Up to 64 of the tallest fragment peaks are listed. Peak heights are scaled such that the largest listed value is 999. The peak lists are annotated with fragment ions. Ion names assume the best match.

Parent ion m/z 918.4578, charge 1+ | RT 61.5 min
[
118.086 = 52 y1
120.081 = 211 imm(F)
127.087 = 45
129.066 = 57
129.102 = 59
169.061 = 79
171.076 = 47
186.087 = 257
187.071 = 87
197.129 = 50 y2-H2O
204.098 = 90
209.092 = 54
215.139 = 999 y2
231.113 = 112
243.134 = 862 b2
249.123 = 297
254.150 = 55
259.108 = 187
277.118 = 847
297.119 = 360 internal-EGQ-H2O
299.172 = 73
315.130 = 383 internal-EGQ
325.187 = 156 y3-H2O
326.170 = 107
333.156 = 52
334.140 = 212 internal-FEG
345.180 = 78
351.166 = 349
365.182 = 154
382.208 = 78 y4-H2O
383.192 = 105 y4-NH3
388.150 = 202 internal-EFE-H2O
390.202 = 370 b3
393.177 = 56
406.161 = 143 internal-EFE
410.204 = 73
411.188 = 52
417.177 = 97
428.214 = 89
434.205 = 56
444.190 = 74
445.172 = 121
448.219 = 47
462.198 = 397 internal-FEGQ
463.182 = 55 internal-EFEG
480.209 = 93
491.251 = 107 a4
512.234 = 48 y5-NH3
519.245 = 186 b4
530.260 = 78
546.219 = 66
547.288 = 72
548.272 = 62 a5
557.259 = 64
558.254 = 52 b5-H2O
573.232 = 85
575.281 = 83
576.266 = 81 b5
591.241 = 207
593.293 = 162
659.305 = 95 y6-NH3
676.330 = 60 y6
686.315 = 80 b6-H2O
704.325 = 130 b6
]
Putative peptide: IEFEGQPV
Confidence: very high
Theoretical neutral mass: 917.4494 Da
Mass error: +1.2 ppm
Protein: Carbamoyl-phosphate synthase [ammonia], mitochondrial (CPS1, P31327)
Residues: 183-190
Neutral mass: 917.451 Da
Order not fixed by the main ion series: I1-E2

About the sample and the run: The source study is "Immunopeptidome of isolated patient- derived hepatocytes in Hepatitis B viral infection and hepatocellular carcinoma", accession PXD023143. Source organism: Homo sapiens. Recorded for this sample: extract: HLA-I bound peptides (immunoprecipitation). Protease digestion: not performed. Precursors were fragmented using HCD; instrument: Orbitrap Fusion Lumos.